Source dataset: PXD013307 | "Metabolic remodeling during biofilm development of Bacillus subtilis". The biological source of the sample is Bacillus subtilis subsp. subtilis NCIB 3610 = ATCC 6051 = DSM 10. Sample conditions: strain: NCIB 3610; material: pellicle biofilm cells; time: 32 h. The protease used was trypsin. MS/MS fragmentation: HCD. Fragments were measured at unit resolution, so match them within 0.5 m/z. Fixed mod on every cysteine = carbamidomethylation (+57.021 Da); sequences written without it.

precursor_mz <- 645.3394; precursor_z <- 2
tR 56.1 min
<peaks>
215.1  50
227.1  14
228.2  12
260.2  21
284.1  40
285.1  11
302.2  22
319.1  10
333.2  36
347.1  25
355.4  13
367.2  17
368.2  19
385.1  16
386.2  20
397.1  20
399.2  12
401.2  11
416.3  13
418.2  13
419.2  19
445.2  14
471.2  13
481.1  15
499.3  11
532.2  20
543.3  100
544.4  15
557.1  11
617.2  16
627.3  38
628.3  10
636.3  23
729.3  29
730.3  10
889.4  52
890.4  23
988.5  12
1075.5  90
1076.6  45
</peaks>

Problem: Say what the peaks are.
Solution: 215.1 b2, 284.1 b3-H2O, 302.2 b3, 333.2 y2, 401.2 b4, 445.2 y6^2, 543.3 y4, 544.4 y4 isotope, 636.3 precursor-H2O^2, 729.3 y5 or b6-H2O, 889.4 y6, 890.4 y6 isotope, 988.5 y7, 1075.5 y8, 1076.6 y8 isotope

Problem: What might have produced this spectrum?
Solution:
1. TLSVCWPLWK (99%)

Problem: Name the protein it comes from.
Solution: Polyketide synthase PksL (pksL, Q05470), residues 1696 to 1705.